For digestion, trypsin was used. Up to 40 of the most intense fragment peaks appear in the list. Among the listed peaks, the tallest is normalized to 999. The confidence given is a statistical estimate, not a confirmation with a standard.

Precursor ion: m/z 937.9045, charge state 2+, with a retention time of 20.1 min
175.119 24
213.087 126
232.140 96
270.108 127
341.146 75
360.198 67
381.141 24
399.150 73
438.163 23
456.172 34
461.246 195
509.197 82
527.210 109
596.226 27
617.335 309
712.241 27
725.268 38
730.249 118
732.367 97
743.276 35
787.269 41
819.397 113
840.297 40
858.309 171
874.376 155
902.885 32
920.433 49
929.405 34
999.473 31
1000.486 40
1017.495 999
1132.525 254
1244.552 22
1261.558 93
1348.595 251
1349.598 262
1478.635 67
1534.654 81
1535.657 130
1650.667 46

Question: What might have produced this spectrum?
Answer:
* AGPDGESEDPTSDGVTQGR: 0.99

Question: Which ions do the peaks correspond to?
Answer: 175.12 y1+, 213.09 internal PD, 232.14 y2+, 270.11 internal GPD, 341.15 b4+, 360.20 y3+, 399.15 internal PDGE, 461.25 y4+, 509.20 b6-H2O+, 527.21 b6+, 596.23 b7-H2O+, 617.34 y6+, 725.27 b8-H2O+, 732.37 y7+, 743.28 b8+, 819.40 y8+, 840.30 b9-H2O+, 858.31 b9+, 920.43 y9+, 999.47 y10-H2O+, 1017.50 y10+, 1132.53 y11+, 1244.55 y12-NH3+, 1261.56 y12+, 1348.60 y13+, 1349.60 y13+ M+1, 1534.65 y15+, 1535.66 y15+ M+1